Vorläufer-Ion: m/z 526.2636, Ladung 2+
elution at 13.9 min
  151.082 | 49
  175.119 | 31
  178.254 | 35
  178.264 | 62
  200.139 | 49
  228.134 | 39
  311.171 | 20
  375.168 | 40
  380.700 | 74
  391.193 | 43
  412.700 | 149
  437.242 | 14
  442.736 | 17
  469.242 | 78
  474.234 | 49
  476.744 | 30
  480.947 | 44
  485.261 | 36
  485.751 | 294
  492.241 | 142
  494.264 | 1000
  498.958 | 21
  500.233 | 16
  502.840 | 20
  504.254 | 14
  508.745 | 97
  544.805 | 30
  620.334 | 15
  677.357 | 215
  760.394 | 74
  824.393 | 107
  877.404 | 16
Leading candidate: NLM(+15.99)GKTSER
Match confidence: confident
PTMs: oxidation on M3; Calculated monoisotopic mass: 1050.5128 Da; Error: -0.1 ppm; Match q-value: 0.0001; Taxon: Homo sapiens
Peaks accounted for: 175.119 -> y1, 391.193 -> y3, 492.241 -> y4, 620.334 -> y5, 677.357 -> y6, 824.393 -> y7, 412.700 -> y7^2+, 469.242 -> y8^2+, 228.134 -> b2, 375.168 -> b3, 877.404 -> b8, 474.234 -> y4-H2O, 760.394 -> y7-CH4SO, 380.700 -> y7-CH4SO^2+, 437.242 -> y8-CH4SO^2+, 311.171 -> b3-CH4SO, 200.139 -> a2, 494.264 -> precursor-CH4SO^2+

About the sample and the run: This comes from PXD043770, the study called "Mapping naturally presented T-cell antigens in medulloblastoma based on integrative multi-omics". The analysed material came from Homo sapiens. Immunopeptidomics atlas of medulloblastoma: HLA class I and class II peptides were immunoprecipitated from tumors of patients and sequenced by LC-MS/MS to find tumor-associated antigens, compared against a benign immunopeptidome database and integrated with transcriptomic and epigenetic data. Each tumor gives HLA class I and, for some, class II eluates, often with repeated injections. Experimental condition: material: brain tumor tissue; clinical group: medulloblastoma; extract: HLA class I immunoprecipitation (W6/32). The peptides were analyzed without enzymatic digestion. Recorded with CID fragmentation (instrument: Orbitrap Fusion Lumos).